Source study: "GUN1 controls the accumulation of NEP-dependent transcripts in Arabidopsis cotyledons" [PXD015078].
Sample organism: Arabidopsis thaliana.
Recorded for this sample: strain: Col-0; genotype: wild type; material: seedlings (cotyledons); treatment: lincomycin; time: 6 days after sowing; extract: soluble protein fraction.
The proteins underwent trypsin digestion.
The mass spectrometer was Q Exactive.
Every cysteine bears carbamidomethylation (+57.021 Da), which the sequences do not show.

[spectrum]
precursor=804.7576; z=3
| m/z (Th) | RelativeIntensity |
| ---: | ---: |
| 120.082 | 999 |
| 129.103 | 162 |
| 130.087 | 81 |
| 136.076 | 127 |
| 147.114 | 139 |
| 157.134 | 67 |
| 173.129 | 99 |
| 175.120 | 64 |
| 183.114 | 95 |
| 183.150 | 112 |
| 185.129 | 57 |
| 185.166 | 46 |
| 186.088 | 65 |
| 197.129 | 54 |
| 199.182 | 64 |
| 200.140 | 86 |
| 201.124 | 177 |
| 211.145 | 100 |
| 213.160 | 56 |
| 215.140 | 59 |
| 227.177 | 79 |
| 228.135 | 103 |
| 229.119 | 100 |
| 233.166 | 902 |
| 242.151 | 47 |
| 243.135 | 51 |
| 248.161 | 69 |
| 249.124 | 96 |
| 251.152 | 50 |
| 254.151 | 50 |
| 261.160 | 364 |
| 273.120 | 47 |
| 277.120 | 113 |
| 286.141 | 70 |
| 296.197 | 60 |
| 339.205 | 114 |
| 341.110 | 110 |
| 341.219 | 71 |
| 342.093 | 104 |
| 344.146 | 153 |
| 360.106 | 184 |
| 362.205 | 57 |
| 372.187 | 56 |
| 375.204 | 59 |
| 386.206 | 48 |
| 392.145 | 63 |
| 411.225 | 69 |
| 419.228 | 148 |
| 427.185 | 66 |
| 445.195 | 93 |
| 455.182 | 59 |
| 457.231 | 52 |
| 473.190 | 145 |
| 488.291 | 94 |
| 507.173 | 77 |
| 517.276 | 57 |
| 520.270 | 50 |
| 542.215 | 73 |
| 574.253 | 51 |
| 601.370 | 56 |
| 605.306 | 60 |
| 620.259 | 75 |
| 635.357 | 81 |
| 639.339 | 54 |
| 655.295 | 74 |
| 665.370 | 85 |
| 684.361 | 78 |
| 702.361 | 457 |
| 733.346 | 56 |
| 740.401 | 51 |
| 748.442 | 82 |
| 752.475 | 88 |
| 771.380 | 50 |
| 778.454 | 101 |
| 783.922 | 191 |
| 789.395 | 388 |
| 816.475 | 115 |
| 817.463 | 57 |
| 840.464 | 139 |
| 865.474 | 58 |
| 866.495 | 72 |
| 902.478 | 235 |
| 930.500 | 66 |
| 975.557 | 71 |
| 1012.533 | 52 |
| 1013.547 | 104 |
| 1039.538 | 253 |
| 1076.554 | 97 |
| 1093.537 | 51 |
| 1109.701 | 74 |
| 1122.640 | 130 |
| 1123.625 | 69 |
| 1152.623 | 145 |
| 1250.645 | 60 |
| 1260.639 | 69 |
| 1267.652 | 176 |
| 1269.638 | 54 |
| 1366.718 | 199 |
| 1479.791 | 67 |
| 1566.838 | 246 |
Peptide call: LFEDDLISIVDLHLSPWGNTK (almost certain)
Modified residues: none
Elemental formula: C111H170N26O34
Theoretical neutral mass: 2411.2373 Da
Mass error: +5.7 ppm
Matched intensity: 66%
Cleavages seen: 17 of 20
Residues whose order the peaks leave open: L1-F2, E3-D5
Annotated peaks: 120.08: imm. F, 129.10: y1-H2O, 130.09: y1-NH3, 147.11: y1, 173.13: internal IS-CO, 183.11: internal IS-H2O, 185.17: internal IV-CO, 199.18: internal LI-CO, 201.12: internal IS, 213.16: internal IV, 227.18: internal LI, 229.12: internal DL, 233.17: a2, 248.16: y2, 249.12: internal FE-CO, 251.15: internal LH, 261.16: b2, 273.12: internal GNT, 277.12: internal FE, 342.09: internal EDD-H2O, 344.15: internal DDL, 360.11: internal EDD, 362.21: y3, 392.15: internal FED, 419.23: y4, 457.23: internal DDLI, 473.19: internal EDDL, 507.17: internal FEDD, 520.27: y9²⁺, 605.31: y5, 620.26: b5, 702.36: y6, 733.35: b6, 740.40: y13²⁺, 771.38: y7-H2O, 783.92: y14²⁺, 789.40: y7, 840.46: y15²⁺, 902.48: y8, 1039.54: y9, 1076.55: y19²⁺, 1152.62: y10, 1260.64: b11, 1267.65: y11, 1366.72: y12, 1479.79: y13, 1566.84: y14